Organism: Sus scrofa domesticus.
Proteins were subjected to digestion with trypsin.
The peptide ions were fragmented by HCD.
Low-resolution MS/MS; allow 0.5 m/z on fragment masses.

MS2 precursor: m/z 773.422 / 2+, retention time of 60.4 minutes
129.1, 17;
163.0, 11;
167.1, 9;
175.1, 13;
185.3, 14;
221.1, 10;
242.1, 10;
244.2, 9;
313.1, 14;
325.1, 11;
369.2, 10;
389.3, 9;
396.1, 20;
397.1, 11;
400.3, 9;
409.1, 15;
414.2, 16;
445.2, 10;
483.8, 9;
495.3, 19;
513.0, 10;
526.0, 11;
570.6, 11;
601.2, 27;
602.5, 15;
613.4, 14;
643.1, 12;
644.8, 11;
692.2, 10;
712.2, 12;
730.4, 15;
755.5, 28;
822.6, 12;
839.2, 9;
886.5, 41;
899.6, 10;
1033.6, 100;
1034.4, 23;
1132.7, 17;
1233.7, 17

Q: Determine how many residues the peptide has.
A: Its length is 14 residues.

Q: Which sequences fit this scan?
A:
1. ALQTVFGVEPDLTR (confidence 0.99)

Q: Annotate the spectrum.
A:
1033.6 → y9
886.5 → y8
601.2 → y5
1034.4 → y9 isotope
495.3 → b5-H2O
1132.7 → y10
1233.7 → y11
414.2 → b4
730.4 → y6
313.1 → b3
175.1 → y1
389.3 → y3
167.1 → b2-H2O

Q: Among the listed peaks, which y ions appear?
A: y1, y3, y5, y6, y8, y9, y10 and y11.